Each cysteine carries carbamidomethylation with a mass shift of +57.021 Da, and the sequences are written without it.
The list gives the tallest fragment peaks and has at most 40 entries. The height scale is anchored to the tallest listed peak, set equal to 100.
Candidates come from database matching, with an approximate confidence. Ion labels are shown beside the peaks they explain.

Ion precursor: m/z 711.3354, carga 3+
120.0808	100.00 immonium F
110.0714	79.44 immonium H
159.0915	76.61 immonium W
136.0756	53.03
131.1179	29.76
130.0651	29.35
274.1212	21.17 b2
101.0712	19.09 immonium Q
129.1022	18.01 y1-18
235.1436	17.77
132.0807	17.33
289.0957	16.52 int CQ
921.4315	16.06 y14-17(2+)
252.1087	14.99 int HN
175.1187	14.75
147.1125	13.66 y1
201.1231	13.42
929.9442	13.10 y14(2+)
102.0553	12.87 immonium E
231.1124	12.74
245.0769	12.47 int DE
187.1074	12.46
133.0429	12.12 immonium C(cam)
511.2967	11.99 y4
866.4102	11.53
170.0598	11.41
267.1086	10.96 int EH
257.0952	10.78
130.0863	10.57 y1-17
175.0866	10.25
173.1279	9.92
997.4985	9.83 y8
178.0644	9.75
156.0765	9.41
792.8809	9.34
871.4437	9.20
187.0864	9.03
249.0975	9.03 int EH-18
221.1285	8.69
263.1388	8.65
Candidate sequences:
1. LCQFWWDVDELEHNLK (90%)
PTMs: only the fixed ones
Chemical formula: C98H138N24O28S
Calculated monoisotopic mass: 2130.9833 Da
Intensity explained: 60%
Bond coverage: 4 of 15
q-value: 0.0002

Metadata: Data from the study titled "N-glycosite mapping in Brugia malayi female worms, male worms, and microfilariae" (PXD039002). Species: Brugia malayi. The study maps N-linked glycosylation sites across the proteome of the filarial parasite Brugia malayi at three host stages: adult female worms, adult male worms and microfilariae. Tryptic peptides were deglycosylated with PNGase F in 18O water, either without enrichment (total) or after Fbs1-GYR enrichment of N-glycopeptides. Each stage sample was a pooled lysate analysed in technical triplicate. Digestion: trypsin. Mass spectrometer: Q Exactive. Fragmentation method: HCD.